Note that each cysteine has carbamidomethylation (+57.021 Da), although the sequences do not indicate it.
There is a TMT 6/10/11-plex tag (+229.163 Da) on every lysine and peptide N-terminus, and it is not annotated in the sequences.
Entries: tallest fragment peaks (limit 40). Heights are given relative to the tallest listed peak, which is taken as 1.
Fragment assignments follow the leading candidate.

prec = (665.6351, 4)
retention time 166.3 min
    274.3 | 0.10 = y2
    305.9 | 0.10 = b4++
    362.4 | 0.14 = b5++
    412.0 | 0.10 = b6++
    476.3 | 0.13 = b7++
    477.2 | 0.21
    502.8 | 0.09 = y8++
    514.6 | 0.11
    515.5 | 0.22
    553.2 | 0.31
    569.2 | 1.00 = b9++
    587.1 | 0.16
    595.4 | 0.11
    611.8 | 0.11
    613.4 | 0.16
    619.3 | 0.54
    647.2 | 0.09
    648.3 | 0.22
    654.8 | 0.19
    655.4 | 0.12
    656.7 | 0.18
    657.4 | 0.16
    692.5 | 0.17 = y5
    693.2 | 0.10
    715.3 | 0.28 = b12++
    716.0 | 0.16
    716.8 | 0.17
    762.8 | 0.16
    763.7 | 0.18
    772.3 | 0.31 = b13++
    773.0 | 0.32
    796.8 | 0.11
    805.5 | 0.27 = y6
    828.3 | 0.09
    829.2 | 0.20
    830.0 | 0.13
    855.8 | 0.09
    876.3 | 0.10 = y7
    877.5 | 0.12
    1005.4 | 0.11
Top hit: THAAIVEGQPPVLLQALDW(kyn)LVR
Est. probability: 85%
Modifications: oxidation to kynurenine on W19
Calculated monoisotopic mass: 2658.5060 Da
Precursor error: +2.0 ppm
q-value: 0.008
Species: Paratrimastix pyriformis
Observed mass: 2658.511 Da
Stretches of unproven order: T1-A4, G8-Q9, P10-V12, D18-L20, V21-R22

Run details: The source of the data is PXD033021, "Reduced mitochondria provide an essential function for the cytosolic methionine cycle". In terms of species, the sample is from Paratrimastix pyriformis. Conditions of this sample: material: cells; tmt channels: differential centrifugation subcellular fractions (LOPIT). Peptides were produced with trypsin as the protease. Measured on Orbitrap Fusion (CID). MS2 resolution: low (0.5 m/z tolerance).